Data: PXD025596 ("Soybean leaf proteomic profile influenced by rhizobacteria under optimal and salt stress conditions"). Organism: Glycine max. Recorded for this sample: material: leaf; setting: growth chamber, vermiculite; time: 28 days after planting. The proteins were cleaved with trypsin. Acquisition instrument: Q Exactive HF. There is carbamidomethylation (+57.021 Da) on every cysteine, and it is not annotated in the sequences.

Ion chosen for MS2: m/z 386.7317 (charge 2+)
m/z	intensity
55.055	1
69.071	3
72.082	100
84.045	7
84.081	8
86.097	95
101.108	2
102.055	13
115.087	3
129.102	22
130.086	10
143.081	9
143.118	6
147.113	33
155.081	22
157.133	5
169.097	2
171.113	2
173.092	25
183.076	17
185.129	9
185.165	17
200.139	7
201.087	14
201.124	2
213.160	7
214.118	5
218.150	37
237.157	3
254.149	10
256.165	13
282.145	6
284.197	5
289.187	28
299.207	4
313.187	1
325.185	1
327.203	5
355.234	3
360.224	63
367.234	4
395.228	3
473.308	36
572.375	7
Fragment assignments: 147.113 is y1 +K, 218.150 is y2 +A, 289.187 is y3 +A, 360.224 is y4 +A, 473.308 is y5 +I, 237.157 is y5++, 572.375 is y6 +V, 201.087 is b2 +EA, 129.102 is y1-H2O, 130.086 is y1-NH3, 200.139 is y2-H2O, 201.124 is y2-NH3, 183.076 is b2-H2O, 282.145 is b3-H2O, 395.228 is b4-H2O, 102.055 is a1, 173.092 is a2, 115.087 is AA-CO internal, 143.081 is AA internal, 143.118 is AV-CO internal, 157.133 is IA-CO internal, 171.113 is AV internal, 185.129 is IA internal, 185.165 is VI-CO internal, 213.160 is VI internal, 214.118 is AAA internal, 256.165 is IAA internal, 284.197 is AVI internal, 327.203 is IAAA internal, 355.234 is AVIA internal, 72.082 is V immonium, 84.045 is E-H2O immonium, 84.081 is K-NH3 immonium, 86.097 is L/I immonium, 101.108 is K immonium
Plausible peptides:
* EAVIAAAK: 99%
Modified residues: none; Elemental formula: C34H61N9O11; Theoretical neutral mass: 771.4491 Da; Precursor mass error: -0.3 ppm; Intensity explained: 93%; Bonds covered: 6 of 7; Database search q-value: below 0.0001; Residues the ladder does not order: E1-A2